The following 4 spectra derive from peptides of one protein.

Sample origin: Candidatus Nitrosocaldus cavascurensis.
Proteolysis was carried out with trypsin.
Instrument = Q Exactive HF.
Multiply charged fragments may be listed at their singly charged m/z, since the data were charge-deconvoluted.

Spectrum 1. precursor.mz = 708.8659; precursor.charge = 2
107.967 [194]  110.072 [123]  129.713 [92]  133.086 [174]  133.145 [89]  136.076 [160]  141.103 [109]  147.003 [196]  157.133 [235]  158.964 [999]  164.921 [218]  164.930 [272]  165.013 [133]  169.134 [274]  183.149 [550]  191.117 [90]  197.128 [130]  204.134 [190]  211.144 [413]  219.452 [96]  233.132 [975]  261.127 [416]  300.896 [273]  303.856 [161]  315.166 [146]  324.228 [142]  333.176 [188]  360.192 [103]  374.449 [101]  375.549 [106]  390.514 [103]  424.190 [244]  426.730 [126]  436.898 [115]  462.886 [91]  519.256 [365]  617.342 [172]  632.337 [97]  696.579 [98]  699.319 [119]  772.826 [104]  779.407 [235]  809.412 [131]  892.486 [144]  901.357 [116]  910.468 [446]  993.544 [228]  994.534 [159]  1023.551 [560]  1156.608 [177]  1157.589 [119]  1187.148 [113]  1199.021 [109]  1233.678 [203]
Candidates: {"M(ox)LYTIFIWEGK": "99%"}
Annotated peaks: 204.134: y2; 333.176: y3; 519.256: y4; 632.337: y5; 779.407: y6; 892.486: y7; 993.544: y8; 1156.608: y9; 261.127: b2; 424.190: b3; 315.166: y3-18; 197.128: b2-64; 360.192: b3-64; 233.132: a2; 136.076: imm(Y)

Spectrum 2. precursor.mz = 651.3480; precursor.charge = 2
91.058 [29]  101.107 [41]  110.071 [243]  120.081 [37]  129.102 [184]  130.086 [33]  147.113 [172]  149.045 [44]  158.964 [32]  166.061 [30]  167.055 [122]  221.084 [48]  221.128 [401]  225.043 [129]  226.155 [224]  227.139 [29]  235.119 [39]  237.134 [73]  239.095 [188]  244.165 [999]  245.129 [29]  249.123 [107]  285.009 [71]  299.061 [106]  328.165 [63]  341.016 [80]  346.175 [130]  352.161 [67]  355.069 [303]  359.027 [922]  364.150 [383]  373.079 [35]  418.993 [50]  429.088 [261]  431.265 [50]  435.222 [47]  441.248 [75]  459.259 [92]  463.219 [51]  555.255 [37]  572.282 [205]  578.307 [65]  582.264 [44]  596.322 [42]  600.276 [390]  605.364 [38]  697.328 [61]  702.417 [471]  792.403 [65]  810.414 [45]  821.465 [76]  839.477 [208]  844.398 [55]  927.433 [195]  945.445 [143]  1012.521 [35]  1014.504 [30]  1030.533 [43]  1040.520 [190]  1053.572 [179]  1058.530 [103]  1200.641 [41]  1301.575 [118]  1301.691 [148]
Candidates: {"TFDVHPFTIPK": "99%"}
Annotated peaks: 147.113: y1; 244.165: y2; 605.364: y5; 702.417: y6; 839.477: y7; 1053.572: y9; 1200.641: y10; 249.123: b2; 364.150: b3; 463.219: b4; 600.276: b5; 697.328: b6; 844.398: b7; 945.445: b8; 1058.530: b9; 129.102: y1-18; 130.086: y1-17; 226.155: y2-18; 227.139: y2-17; 821.465: y7-18; 582.264: b5-18; 927.433: b8-18; 1040.520: b9-18; 221.128: a2; 435.222: a4; 572.282: a5; 1030.533: a9; 1301.691: p; 235.119: internal HP; 237.134: internal VH; 245.129: internal PF; 328.165: internal PFT-18; 346.175: internal PFT; 352.161: internal DVH; 459.259: internal PFTI; 101.107: imm(K); 110.071: imm(H); 120.081: imm(F)

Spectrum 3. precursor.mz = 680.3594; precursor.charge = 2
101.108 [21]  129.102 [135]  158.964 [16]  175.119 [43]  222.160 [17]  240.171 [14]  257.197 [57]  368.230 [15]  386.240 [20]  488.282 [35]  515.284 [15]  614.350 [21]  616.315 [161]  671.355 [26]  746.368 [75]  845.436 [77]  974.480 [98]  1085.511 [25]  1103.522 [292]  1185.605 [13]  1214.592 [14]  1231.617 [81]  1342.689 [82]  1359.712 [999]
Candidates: {"KKEEVEEAIER": "99%"}
Annotated peaks: 175.119: y1; 488.282: y4; 746.368: y6; 845.436: y7; 974.480: y8; 1103.522: y9; 1231.617: y10; 616.315: y10(2+); 257.197: b2; 386.240: b3; 515.284: b4; 614.350: b5; 1185.605: b10; 1085.511: y9-18; 1214.592: y10-17; 240.171: b2-17; 368.230: b3-18; 101.108: a1; 671.355: p-18(2+); 1359.712: p

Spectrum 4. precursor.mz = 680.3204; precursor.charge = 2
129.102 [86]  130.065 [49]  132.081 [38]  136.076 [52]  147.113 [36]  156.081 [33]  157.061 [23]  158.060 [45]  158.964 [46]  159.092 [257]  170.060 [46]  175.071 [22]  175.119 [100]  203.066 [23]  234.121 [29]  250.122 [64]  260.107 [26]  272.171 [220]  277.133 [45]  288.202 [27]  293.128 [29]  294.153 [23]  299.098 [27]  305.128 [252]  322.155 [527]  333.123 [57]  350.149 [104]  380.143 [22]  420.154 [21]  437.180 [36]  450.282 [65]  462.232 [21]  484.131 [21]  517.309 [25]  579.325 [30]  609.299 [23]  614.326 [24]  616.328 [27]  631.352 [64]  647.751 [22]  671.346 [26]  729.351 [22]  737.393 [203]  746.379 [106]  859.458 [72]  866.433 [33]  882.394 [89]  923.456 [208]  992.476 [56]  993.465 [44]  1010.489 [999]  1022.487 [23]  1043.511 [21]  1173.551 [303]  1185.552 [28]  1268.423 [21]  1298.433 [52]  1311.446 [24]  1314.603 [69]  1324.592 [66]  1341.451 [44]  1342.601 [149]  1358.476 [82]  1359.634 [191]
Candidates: {"WYSGEGTEFRK": "99%"}
Annotated peaks: 147.113: y1; 450.282: y3; 579.325: y4; 737.393: y6; 866.433: y7; 923.456: y8; 462.232: y8(2+); 1010.489: y9; 1173.551: y10; 350.149: b2; 437.180: b3; 129.102: y1-18; 992.476: y9-18; 993.465: y9-17; 322.155: a2; 1359.634: p; 136.076: imm(Y); 159.092: imm(W)

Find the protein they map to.
A-type ATP synthase subunit I (NCAV_0070, A0A2K5ANQ4).

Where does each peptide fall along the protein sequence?
TFDVHPFTIPK (209-219), KKEEVEEAIER (242-252), WYSGEGTEFRK (674-684), MLYTIFIWEGK (689-699).

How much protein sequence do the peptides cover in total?
6% of the protein: 44 of 724 residues.